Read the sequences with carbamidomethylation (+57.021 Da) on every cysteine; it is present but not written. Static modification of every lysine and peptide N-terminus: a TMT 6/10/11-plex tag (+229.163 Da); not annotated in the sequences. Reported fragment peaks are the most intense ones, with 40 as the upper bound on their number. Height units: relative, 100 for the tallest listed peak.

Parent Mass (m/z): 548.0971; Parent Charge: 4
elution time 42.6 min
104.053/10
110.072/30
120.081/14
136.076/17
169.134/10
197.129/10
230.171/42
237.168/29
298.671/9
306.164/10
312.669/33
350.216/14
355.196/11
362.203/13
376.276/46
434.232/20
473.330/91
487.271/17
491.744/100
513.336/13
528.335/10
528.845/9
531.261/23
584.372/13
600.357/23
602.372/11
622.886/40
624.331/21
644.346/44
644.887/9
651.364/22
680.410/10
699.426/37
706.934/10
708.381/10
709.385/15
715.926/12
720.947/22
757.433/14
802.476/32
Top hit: LQEVSTKPVYIPK (0.99)
Theoretical neutral mass: 2188.3440 Da
Explained intensity: 41%
Bonds covered: 7 of 12
Observed mass: 2188.359 Da
Marked peaks:
376.276  y1
473.330  y2
237.168  y2 2+
600.357  b3
699.426  b4
622.886  b7 2+
720.947  b9 2+
802.476  b10 2+
136.076  immonium Y
230.171  tag ion
Further peaks fit a co-eluting peptide: GDEILAATMKPPEK, charge 4, m/z 547.57; its peaks: b3 531.261, y3 602.372, b4 644.346, b5 757.433

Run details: The biological source of the sample is Rattus norvegicus. Experimental condition: material: adenohypophysis; multiplexed conditions: negative control and GnRH (gonadorelin) treated. Proteins were proteolysed with trypsin. Mass spectrometer: Q Exactive HF. Fragmentation method: HCD.